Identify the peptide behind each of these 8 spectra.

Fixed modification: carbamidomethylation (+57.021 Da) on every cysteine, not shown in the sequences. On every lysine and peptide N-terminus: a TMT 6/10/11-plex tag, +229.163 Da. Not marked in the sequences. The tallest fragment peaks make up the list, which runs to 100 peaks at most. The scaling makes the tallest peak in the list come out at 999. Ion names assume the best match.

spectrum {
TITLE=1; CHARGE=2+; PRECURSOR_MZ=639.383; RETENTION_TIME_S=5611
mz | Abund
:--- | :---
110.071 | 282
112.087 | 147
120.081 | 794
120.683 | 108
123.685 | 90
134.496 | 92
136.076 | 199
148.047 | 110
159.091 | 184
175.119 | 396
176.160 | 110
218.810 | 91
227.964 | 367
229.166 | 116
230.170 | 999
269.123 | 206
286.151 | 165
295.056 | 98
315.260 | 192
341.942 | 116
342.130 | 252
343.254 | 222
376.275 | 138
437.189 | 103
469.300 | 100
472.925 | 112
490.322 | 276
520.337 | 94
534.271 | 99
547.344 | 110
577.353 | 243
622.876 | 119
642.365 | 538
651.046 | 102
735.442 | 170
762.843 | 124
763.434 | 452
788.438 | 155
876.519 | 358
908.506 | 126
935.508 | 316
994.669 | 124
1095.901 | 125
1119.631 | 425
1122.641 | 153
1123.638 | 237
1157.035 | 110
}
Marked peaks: 175.119 [y1 +R]; 788.438 [y6]; 935.508 [y7 +F]; 343.254 [b1 +L]; 490.322 [b2 +F]; 577.353 [b3 +S]; 763.434 [b4 +W]; 876.519 [b5 +L]; 286.151 [y2-NH3]; 315.260 [a1]; 735.442 [a4]; 534.271 [FSWL internal]; 112.087 [imm. R-NH3]; 120.081 [imm. F]; 159.091 [imm. W]; 230.170 [whole tag]
ID: LFSWLVQR
How sure: almost certain
Other candidates: -
Molecular formula: C59[13C]4H97N14[15N]O13
Monoisotopic mass: 1276.7495 Da
Matched intensity: 50%
Bond coverage: 6 of 7
Measured neutral mass: 1276.751 Da

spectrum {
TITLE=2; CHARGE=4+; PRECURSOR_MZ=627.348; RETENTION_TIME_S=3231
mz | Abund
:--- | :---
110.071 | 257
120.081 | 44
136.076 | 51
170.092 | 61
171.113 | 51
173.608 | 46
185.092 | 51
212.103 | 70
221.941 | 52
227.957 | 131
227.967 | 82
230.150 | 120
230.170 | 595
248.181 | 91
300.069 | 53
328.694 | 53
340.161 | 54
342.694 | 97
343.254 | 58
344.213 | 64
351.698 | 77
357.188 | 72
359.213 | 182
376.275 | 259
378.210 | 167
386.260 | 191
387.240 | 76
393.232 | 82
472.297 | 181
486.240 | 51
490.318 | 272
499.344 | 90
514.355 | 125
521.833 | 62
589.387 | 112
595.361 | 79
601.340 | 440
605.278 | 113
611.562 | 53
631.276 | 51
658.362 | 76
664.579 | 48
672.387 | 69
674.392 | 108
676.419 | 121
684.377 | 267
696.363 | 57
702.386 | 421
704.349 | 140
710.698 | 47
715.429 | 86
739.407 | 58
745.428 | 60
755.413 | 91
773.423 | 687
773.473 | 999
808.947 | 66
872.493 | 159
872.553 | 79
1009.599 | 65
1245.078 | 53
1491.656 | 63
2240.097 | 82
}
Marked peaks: 376.275 [y1 +K]; 490.318 [y2 +N]; 589.387 [y3 +V]; 676.419 [y4 +S]; 773.473 [y5 +P]; 387.240 [y5^2]; 1009.599 [y7 +HV]; 359.213 [b1 +E]; 472.297 [b2 +I]; 601.340 [b3 +E]; 702.386 [b4 +T]; 773.423 [b5 +A]; 872.493 [b6 +V]; 808.947 [y13-H2O^2]; 684.377 [b4-H2O]; 755.413 [b5-H2O]; 674.392 [a4]; 745.428 [a5]; 171.113 [AV internal]; 185.092 [SP internal]; 212.103 [PN internal]; 340.161 [PNQ internal]; 605.278 [PNQQH internal]; 704.349 [PNQQHV internal]; 110.071 [imm. H]; 230.170 [whole tag]
ID: EIETAVASPNQQHVPSVNK
How sure: almost certain
Other candidates: -
Molecular formula: C103[13C]8H182N28[15N]2O35
Monoisotopic mass: 2505.3593 Da
Matched intensity: 68%
Bond coverage: 12 of 18
Measured neutral mass: 2505.363 Da

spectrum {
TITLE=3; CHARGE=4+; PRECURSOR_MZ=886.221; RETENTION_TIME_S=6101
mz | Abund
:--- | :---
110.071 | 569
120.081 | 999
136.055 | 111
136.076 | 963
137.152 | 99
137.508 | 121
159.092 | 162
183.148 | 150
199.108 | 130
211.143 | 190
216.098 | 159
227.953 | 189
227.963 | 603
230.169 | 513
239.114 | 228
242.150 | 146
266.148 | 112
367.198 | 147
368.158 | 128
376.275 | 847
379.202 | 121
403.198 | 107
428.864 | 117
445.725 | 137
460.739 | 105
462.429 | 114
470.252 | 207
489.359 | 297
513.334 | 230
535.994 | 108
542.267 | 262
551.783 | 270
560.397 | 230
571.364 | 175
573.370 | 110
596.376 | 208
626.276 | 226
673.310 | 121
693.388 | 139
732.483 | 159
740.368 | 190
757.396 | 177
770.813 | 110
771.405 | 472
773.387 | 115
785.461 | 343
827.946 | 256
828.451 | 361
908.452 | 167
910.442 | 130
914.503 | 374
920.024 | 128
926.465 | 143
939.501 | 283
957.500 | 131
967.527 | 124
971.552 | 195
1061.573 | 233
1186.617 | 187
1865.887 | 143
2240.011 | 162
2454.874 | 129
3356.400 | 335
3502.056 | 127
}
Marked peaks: 376.275 [y1 +K]; 513.334 [y2 +H]; 571.364 [b3 +DLL]; 785.461 [b5 +VD]; 914.503 [b6 +E]; 1061.573 [b7 +F]; 771.405 [b11^2]; 827.946 [b12^2 +L]; 971.552 [y6-CH4SO]; 967.527 [b15-H2O^2]; 368.158 [THE internal]; 110.071 [imm. H]; 120.081 [imm. F]; 230.169 [whole tag]; 828.451 [b12^2 iso1]
ID: DLLVDEFITHELPLSQINEAFDLM(+15.99)HK
How sure: highly likely
Other candidates: -
Molecular formula: C155[13C]8H255N35[15N]2O48S
Monoisotopic mass: 3540.8580 Da
Matched intensity: 39%
Bond coverage: 8 of 25
Measured neutral mass: 3540.855 Da

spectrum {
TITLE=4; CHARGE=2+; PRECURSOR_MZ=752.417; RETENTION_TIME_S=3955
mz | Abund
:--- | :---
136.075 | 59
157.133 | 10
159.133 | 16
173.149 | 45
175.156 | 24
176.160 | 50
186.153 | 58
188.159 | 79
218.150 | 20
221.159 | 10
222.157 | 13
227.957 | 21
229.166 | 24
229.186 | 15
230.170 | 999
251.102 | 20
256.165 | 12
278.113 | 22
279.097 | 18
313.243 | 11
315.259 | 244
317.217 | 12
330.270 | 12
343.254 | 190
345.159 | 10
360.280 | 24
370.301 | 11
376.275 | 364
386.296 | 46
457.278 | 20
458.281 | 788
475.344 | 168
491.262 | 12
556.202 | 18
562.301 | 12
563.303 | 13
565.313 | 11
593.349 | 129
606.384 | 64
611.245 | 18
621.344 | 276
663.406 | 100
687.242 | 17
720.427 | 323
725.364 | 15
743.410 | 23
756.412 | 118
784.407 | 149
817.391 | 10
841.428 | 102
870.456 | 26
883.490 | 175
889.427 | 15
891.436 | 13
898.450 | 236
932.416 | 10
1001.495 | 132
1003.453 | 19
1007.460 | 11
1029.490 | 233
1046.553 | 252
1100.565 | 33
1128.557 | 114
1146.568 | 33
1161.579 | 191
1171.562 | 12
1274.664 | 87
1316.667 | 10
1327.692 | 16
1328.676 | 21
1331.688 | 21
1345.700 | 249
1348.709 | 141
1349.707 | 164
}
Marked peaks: 376.275 [y1 +K]; 475.344 [y2 +V]; 606.384 [y3 +M]; 663.406 [y4 +G]; 720.427 [y5 +G]; 883.490 [y6 +Y]; 1046.553 [y7 +Y]; 1161.579 [y8 +D]; 343.254 [b1 +I]; 458.281 [b2 +D]; 621.344 [b3 +Y]; 784.407 [b4 +Y]; 841.428 [b5 +G]; 898.450 [b6 +G]; 1029.490 [b7 +M]; 1128.557 [b8 +V]; 315.259 [a1]; 593.349 [a3]; 756.412 [a4]; 870.456 [a6]; 1001.495 [a7]; 1100.565 [a8]; 743.410 [precursor-H2O^2]; 251.102 [DY-CO internal]; 278.113 [YGG internal]; 279.097 [DY internal]; 345.159 [GGMV internal]; 136.075 [imm. Y]; 230.170 [whole tag]
ID: IDYYGGMVK
How sure: almost certain
Other candidates: -
Molecular formula: C64[13C]8H112N12[15N]2O18S
Monoisotopic mass: 1502.8209 Da
Matched intensity: 79%
Bond coverage: 8 of 8
Measured neutral mass: 1502.819 Da

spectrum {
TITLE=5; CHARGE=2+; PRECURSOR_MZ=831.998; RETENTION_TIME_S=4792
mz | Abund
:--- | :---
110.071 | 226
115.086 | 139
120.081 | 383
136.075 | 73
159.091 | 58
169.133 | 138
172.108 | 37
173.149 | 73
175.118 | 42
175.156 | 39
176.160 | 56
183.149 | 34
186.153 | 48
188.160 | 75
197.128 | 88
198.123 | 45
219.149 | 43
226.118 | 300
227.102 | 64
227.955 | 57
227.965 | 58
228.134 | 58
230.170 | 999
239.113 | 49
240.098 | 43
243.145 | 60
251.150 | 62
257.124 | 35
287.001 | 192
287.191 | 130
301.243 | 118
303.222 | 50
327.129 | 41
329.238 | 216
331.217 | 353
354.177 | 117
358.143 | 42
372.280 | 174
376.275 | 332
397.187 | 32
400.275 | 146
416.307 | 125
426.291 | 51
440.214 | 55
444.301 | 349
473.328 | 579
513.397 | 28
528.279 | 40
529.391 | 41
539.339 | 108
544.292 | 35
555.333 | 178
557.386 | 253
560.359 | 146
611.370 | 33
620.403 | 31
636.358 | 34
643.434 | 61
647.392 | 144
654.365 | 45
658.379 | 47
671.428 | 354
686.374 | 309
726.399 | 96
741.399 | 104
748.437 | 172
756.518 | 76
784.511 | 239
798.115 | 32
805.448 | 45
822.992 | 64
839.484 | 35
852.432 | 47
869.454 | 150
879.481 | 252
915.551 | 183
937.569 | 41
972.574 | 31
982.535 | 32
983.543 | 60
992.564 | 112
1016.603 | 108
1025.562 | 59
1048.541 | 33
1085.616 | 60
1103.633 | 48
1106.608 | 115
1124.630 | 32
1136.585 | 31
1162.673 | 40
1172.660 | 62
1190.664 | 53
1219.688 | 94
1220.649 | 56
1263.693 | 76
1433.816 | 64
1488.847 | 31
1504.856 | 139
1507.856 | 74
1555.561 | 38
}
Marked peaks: 376.275 [y1 +K]; 473.328 [y2 +P]; 560.359 [y3 +S]; 647.392 [y4 +S]; 748.437 [y5 +T]; 879.481 [y6 +M]; 992.564 [y7 +L]; 1106.608 [y8 +N]; 1219.688 [y9 +L]; 331.217 [b1 +T]; 444.301 [b2 +I]; 557.386 [b3 +L]; 671.428 [b4 +N]; 784.511 [b5 +L]; 915.551 [b6 +M]; 1016.603 [b7 +T]; 1103.633 [b8 +S]; 1190.664 [b9 +S]; 658.379 [y10-NH3^2]; 426.291 [b2-H2O]; 1085.616 [b8-H2O]; 1172.660 [b9-H2O]; 303.222 [a1]; 416.307 [a2]; 529.391 [a3]; 643.434 [a4]; 756.518 [a5]; 1162.673 [a9]; 822.992 [precursor-H2O^2]; 230.170 [whole tag]
ID: TILNLMTSSPK
How sure: almost certain
Other candidates: -
Molecular formula: C68[13C]8H133N15[15N]2O21S
Monoisotopic mass: 1661.9792 Da
Matched intensity: 49%
Bond coverage: 10 of 10
Measured neutral mass: 1661.981 Da

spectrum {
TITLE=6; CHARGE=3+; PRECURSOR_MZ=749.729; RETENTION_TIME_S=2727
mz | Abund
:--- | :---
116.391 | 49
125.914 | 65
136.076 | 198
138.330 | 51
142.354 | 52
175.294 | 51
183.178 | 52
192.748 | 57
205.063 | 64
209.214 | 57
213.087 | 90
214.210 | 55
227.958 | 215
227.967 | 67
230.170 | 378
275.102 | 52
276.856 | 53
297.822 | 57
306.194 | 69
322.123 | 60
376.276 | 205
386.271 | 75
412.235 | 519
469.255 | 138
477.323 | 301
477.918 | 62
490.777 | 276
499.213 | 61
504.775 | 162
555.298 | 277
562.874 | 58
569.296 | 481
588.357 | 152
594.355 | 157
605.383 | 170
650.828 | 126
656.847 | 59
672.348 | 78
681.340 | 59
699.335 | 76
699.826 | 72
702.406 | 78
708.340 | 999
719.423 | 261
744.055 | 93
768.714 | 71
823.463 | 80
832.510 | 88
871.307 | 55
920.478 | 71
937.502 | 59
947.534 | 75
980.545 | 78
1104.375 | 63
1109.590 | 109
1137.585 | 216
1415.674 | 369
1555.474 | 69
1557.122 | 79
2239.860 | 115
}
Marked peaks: 376.276 [y1 +K]; 477.323 [y2 +T]; 605.383 [y3 +Q]; 719.423 [y4 +N]; 832.510 [y5 +I]; 947.534 [y6 +D]; 386.271 [b1 +R]; 306.194 [b3^2 +PQ]; 823.463 [b5 +PD]; 412.235 [b5^2]; 937.502 [b6 +N]; 469.255 [b6^2]; 504.775 [b7^2 +A]; 1137.585 [b8 +E]; 569.296 [b8^2]; 650.828 [b9^2 +Y]; 1415.674 [b10 +D]; 708.340 [b10^2]; 588.357 [y3-NH3]; 594.355 [b3-NH3]; 920.478 [b6-NH3]; 699.335 [b10-H2O^2]; 699.826 [b10-NH3^2]; 1109.590 [a8]; 744.055 [precursor-NH3^3]; 213.087 [PD internal]; 136.076 [imm. Y]; 230.170 [whole tag]
ID: RPQPDNAEYDINQTK
How sure: almost certain
Other candidates: -
Molecular formula: C91[13C]8H157N25[15N]2O32
Monoisotopic mass: 2246.1697 Da
Matched intensity: 69%
Bond coverage: 12 of 14
Measured neutral mass: 2246.165 Da

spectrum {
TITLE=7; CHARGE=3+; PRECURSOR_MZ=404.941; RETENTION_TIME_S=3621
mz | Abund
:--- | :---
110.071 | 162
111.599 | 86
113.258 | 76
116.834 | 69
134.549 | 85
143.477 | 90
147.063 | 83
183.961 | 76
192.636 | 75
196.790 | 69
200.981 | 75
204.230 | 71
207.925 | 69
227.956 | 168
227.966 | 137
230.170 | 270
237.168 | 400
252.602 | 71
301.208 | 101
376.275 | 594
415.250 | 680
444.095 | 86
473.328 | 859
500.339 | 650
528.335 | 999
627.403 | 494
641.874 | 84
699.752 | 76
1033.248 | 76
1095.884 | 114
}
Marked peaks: 376.275 [y1 +K]; 473.328 [y2 +P]; 237.168 [y2^2]; 301.208 [b1 +A]; 415.250 [b2 +N]; 528.335 [b3 +I]; 627.403 [b4 +V]; 500.339 [a3]; 230.170 [whole tag]
ID: ANIVIPK
How sure: almost certain
Other candidates: -
Molecular formula: C51[13C]8H103N11[15N]2O13
Monoisotopic mass: 1211.8007 Da
Matched intensity: 73%
Bond coverage: 6 of 6
Measured neutral mass: 1211.801 Da

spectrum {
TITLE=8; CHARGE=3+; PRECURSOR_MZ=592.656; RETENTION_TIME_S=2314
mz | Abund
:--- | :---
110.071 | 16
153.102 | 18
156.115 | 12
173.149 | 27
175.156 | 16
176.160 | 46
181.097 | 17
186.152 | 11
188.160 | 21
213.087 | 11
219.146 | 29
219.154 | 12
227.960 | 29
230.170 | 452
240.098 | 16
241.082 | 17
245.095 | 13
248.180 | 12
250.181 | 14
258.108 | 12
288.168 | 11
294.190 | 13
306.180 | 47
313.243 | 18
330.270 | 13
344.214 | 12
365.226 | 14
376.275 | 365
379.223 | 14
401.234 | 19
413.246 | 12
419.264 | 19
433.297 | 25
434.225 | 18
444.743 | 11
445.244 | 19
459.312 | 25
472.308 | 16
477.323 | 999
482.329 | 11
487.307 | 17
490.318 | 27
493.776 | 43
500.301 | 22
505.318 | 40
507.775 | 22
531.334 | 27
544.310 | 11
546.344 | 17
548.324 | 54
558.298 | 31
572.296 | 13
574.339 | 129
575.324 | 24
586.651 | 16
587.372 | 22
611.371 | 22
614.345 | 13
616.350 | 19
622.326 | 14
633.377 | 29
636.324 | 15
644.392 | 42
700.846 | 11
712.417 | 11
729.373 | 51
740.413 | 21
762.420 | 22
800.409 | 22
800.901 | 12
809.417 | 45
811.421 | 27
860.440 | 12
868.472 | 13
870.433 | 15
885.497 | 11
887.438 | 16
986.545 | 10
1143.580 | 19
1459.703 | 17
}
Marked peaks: 376.275 [y1 +K]; 505.318 [y2 +E]; 633.377 [y3 +Q]; 762.420 [y4 +E]; 250.181 [b2^2 +LR]; 379.223 [b4^2 +EE]; 885.497 [b5 +Q]; 507.775 [b6^2 +E]; 1143.580 [b7 +E]; 572.296 [b7^2]; 636.324 [b8^2 +Q]; 700.846 [b9^2 +E]; 487.307 [y2-H2O]; 616.350 [y3-NH3]; 482.329 [b2-NH3]; 611.371 [b3-NH3]; 740.413 [b4-NH3]; 868.472 [b5-NH3]; 586.651 [precursor-H2O^3]; 230.170 [whole tag]
ID: LREEQEEQEK
How sure: almost certain
Other candidates: -
Molecular formula: C69[13C]8H128N18[15N]2O27
Monoisotopic mass: 1774.9467 Da
Matched intensity: 33%
Bond coverage: 7 of 9
Measured neutral mass: 1774.946 Da

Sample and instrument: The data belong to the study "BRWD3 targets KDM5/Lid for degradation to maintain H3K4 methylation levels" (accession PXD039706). The biological source of the sample is Drosophila melanogaster. Recorded for this sample: material: embryos; time: 18-24 h after egg laying; extract: anti-HA immunoprecipitation; mixed conditions: BRWD3-HA IP and Oregon-R control IP, 3 replicates each. Proteins were subjected to digestion with trypsin. Note that the data were acquired on Orbitrap Fusion with HCD fragmentation.